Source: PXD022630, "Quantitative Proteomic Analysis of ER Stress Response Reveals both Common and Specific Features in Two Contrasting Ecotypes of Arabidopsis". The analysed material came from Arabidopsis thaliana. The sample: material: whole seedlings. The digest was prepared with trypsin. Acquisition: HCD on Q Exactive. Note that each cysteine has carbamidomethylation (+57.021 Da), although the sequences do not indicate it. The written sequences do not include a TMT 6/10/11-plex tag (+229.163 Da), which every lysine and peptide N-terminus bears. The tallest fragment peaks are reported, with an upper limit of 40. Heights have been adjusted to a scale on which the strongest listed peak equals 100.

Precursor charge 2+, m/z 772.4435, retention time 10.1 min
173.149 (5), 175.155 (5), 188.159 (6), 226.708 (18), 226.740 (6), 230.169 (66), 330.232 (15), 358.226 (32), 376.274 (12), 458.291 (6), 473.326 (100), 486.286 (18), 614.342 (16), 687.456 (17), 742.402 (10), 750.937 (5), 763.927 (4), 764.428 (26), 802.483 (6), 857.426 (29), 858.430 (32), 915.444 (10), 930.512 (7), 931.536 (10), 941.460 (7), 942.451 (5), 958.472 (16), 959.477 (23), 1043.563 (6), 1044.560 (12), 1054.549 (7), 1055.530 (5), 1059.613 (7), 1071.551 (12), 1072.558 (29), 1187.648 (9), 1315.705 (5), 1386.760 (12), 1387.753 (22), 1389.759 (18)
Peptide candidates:
1) QQQQDTLPK: 0.99
Elemental formula: C61[13C]8H116N16[15N]2O21
Precursor error: -3.0 ppm
Explained intensity: 56%
Residues the ladder does not order: none
Labelled peaks: y1 at 376.274; y2 at 473.326; y4 at 687.456; y5 at 802.483; b1 at 358.226; b2 at 486.286; b3 at 614.342; b4 at 742.402; b5 at 857.426; b6 at 958.472; b7 at 1071.551; a1 at 330.232; a2 at 458.291; a7 at 1043.563; precursor-NH3++ at 763.927; intact tag at 230.169